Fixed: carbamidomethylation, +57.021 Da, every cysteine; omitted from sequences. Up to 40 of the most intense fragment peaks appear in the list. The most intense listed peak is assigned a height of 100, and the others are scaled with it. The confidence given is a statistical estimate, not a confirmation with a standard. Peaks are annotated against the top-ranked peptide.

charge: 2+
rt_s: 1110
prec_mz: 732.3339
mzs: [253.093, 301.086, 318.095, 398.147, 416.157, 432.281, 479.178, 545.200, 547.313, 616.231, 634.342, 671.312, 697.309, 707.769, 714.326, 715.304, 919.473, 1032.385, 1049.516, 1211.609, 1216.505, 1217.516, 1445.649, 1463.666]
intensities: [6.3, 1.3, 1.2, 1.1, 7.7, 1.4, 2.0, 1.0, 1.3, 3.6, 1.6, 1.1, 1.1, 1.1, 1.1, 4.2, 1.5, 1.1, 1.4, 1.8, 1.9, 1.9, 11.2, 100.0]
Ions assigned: 432.28 is y4+, 547.31 is y5+, 634.34 is y6+, 919.47 is y9+, 253.09 is b2+, 416.16 is b3+, 545.20 is b4+, 616.23 is b5+, 715.30 is b6+, 1032.39 is b9+, 1216.51 is b11+, 398.15 is b3-H2O+, 1463.67 is parent+, 318.10 is internal DSD, 479.18 is internal DYEA, 1217.52 is b11+ isotope
Top hit: HDYEAVDSDIATK
Chance of being right: 99%
Calculated monoisotopic mass: 1462.6576 Da | Precursor error: -3.0 ppm | Cleavages seen: 9 of 12 | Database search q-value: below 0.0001 | Protein: phosphoglucomutase (alpha-D-glucose-1,6-bisphosphate-dependent) (pgm, Q57FV8) | Protein positions: 415-427 | Organism: Brucella abortus

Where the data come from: The sample was sourced from Brucella abortus. The protease used was trypsin. Spectrometer: timsTOF Pro.